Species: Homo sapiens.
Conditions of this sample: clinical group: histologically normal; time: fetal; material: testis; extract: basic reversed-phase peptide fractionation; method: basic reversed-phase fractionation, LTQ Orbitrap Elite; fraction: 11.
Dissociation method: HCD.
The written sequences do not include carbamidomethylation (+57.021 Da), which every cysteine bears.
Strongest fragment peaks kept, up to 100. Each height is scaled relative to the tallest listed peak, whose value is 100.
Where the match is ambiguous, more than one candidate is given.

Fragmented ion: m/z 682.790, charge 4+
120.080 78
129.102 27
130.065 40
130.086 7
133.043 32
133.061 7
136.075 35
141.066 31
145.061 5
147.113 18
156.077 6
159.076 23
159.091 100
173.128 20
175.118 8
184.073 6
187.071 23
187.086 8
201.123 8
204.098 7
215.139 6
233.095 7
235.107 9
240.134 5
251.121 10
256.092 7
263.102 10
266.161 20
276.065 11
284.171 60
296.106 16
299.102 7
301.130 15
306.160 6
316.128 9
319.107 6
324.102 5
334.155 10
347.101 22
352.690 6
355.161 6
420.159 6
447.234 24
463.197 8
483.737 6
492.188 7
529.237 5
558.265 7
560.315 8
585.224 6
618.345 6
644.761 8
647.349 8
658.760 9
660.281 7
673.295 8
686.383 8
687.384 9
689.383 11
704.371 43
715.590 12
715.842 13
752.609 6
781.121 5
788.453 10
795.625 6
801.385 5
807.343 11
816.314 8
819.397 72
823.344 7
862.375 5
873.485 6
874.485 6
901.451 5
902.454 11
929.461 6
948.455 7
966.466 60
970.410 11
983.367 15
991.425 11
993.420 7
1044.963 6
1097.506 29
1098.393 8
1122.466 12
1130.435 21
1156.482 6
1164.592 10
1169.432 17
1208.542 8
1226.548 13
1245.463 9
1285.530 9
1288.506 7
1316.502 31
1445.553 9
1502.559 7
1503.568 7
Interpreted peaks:
147.113	y1
284.171	y2
447.234	y3
560.315	y4
647.349	y5
704.371	y6
352.690	y6++
819.397	y7
966.466	y8
483.737	y8++
1097.506	y9
1226.548	y10
187.071	b2
347.101	b3
1169.432	b9
585.224	b9++
1316.502	b10
658.760	b10++
816.314	b12++
129.102	y1-H2O
130.086	y1-NH3
266.161	y2-H2O
801.385	y7-H2O
948.455	y8-H2O
1208.542	y10-H2O
159.076	a2
319.107	a3
1288.506	a10
145.061	int. GS
173.128	int. SL-CO
201.123	int. SL
235.107	int. FD-CO
263.102	int. FD
276.065	int. DC
296.106	int. CY-CO
301.130	int. YH
306.160	int. FW-CO
316.128	int. WE
324.102	int. CY
334.155	int. FW
463.197	int. EFW
529.237	int. NREE
120.080	immonium F
133.043	immonium C(cam)
136.075	immonium Y
159.091	immonium W
Leading candidate: ADCYMNREEFWEMFDGSLYHK - very strong
Mods: only the fixed ones
Elemental formula: C121H166N30O37S3
Calculated mass: 2727.1192 Da
Bonds covered: 14 of 20
From protein: Delta(24)-sterol reductase (DHCR24, Q15392)
Location: 472-492
Order taken from the database: A1-D2, Y4-E9